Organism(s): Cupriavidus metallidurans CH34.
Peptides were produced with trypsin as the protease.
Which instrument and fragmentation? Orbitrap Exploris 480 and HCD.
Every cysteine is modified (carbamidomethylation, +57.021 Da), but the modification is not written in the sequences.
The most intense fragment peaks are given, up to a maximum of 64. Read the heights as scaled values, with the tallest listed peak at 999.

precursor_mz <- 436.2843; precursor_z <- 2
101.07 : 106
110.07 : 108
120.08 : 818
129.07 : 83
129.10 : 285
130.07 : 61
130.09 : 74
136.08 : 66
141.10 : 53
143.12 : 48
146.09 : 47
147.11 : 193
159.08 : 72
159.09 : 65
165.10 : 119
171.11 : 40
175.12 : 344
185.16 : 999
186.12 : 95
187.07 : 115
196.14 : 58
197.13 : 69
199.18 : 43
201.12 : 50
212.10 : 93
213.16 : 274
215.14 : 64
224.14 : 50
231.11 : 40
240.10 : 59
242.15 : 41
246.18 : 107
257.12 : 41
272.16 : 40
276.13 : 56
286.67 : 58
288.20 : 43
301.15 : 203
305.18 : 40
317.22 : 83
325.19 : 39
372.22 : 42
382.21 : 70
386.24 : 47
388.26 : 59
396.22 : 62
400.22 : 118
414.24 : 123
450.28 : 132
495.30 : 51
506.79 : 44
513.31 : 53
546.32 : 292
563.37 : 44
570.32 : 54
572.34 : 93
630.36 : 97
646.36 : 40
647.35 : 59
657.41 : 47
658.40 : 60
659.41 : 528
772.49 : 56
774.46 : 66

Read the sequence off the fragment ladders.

The precursor, m/z 436.2843 with charge state 2+, has neutral mass 870.554 Da.

y series, read from the C-terminus, beginning at water plus a proton (19.018):
y1 147.11: +128.09 = K
y2 246.18: +99.07 = V
y3 317.22: +71.04 = A
y4 388.26: +71.04 = A
y6 546.32: +158.06 = maybe A + S, or G + T; order not shown
y7 659.41: +113.09 = L/I
y8 772.49: +113.08 = L/I
From the last y ion to the whole peptide (MH+): 99.07 = V

So far the sequence reads VLL<gap 158.06>AAVK, with masses in place of the unread parts. I and L are not distinguished.

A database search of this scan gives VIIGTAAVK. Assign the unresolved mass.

GT accounts for the 158.06 gap (calc. 158.069).
Whole peptide: calculated 870.554 Da, measured 870.554.

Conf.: high
Matched peaks: 147.11 y1; 246.18 y2; 317.22 y3; 388.26 y4; 546.32 y6; 659.41 y7; 772.49 y8; 213.16 b2; 129.10 y1-H2O; 130.09 y1-NH3; 185.16 a2; 242.15 int(AAV); 301.15 int(GTAA)